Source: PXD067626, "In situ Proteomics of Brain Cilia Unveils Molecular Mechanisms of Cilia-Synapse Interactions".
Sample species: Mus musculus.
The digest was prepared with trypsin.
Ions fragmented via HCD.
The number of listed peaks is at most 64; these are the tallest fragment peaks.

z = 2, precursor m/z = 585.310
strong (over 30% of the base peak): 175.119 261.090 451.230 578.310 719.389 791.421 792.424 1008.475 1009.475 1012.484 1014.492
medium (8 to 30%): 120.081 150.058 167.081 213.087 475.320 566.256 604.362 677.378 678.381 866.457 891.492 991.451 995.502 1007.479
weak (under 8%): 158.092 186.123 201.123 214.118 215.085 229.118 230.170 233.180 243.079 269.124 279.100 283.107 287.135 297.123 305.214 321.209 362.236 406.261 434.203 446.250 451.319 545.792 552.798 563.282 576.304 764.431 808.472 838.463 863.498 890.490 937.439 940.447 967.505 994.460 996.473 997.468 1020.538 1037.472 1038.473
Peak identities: y1 175.119; y3 451.230; y4 566.256; b1 362.236; b2 475.320; b3 604.362; b4 719.389; b5 866.457; b6 995.502; y1-NH3 158.092; y2-NH3 287.135; y3-NH3 434.203; a5 838.463; a6 967.505; p-H2O^2+ 576.304; immonium F 120.081; cleaved tag 305.214
Best match: (+304.21)-GLEDFER, secure
Chemical formula: C45[13C]7H81N11[15N]2O17
Theoretical neutral mass: 1168.6049 Da
Matched intensity: 30%
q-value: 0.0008
Measured neutral mass: 1168.605 Da
Termini: one end was not made by the enzyme
Order taken from the database: none